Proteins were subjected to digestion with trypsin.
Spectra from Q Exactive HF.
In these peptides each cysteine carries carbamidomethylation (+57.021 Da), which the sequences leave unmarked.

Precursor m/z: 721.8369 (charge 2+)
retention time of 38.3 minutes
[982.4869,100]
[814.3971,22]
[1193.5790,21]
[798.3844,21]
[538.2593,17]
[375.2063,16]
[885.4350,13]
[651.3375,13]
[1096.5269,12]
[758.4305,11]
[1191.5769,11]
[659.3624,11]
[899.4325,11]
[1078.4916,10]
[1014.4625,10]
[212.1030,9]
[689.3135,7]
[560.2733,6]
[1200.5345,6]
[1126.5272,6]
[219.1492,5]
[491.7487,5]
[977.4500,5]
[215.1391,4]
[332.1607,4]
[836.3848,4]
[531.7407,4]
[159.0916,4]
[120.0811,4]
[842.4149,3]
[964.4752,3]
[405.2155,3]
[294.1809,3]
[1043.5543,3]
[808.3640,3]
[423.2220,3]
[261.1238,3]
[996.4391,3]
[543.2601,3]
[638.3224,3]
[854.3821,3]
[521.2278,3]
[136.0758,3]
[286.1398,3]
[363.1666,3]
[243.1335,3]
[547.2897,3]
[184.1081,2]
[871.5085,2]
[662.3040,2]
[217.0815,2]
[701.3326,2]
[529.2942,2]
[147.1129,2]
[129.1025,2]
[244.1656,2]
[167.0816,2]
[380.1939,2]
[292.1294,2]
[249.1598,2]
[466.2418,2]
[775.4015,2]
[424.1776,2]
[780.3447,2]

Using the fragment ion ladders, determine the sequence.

Precursor m/z = 721.8369, charge = 2+, neutral mass = 1441.659 Da.

y ions: C-terminus first, starting mass water plus a proton (19.018):
y1 147.1129: +128.0951 = K
y3 375.2063: +228.0934 = possibly D + L/I, or E + V, or M + P, or N + N
y5 701.3326: +326.1263 = maybe Y + Y
y6 798.3844: +97.0518 = P
y7 899.4325: +101.0481 = T
y8 1014.4625: +115.0300 = D
y9 1200.5345: +186.0720 = W
Taking the last y ion from MH+ leaves 242.13 = possibly E + L/I, or K + N

Reading, N- to C-terminus: [242.13 Da]WDTP[326.1263 Da][228.0934 Da]K (unresolved stretches are given as masses).

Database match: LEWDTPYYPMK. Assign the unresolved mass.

The gap of 242.13 is LE, calculated 242.127.
The gap of 326.1263 is YY, calculated 326.127.
The gap of 228.0934 is PM, calculated 228.093.
The whole peptide comes to 1441.659 Da, against 1441.659 measured.

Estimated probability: 99%
Peak identities: 129.1025 (y1-H2O); 136.0758 (immonium Y); 147.1129 (y1); 159.0916 (immonium W); 215.1391 (a2); 243.1335 (b2); 261.1238 (y2-NH3); 375.2063 (y3); 701.3326 (y5); 798.3844 (y6); 899.4325 (y7); 1014.4625 (y8); 1200.5345 (y9)
Apparently also in the isolation window: FVPNPAYIDEFK, 2+, precursor 720.36. Ions: 294.1809 (y2); 423.2220 (y3); 651.3375 (y5); 814.3971 (y6); 885.4350 (y7); 982.4869 (y8); 1096.5269 (y9); 1193.5790 (y10)